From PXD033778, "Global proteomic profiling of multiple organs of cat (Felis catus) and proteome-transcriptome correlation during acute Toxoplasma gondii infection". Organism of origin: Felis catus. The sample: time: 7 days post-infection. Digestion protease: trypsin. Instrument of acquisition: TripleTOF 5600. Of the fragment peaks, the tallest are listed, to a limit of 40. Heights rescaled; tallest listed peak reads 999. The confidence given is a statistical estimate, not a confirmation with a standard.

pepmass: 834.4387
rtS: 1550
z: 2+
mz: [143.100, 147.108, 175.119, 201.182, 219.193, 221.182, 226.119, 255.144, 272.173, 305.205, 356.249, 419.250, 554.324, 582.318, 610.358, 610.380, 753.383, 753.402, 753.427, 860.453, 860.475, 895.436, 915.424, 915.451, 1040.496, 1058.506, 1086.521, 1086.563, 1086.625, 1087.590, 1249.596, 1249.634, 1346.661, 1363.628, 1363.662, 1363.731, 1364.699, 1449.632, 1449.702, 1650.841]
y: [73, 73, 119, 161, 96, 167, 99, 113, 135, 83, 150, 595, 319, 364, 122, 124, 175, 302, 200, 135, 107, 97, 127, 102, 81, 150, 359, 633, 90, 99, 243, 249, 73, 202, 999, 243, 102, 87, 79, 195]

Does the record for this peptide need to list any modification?
Yes, this peptide has an iTRAQ 8-plex tag on the N-terminus.

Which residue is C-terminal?
R = arginine.

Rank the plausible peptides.
(itraq8)-NYPESYPQLPR
Assignment confidence: 99%

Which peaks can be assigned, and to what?
1086.563,y(9)+
419.250,b(1)+
582.318,b(2)+
554.324,a(2)+
1249.634,y(10)+
1058.506,b(6)+
272.173,y(2)+
860.453,y(7)+
610.358,y(5)+
175.119,y(1)+
255.144,y(2)-NH3+
895.436,b(5)+
1040.496,b(6)-H2O+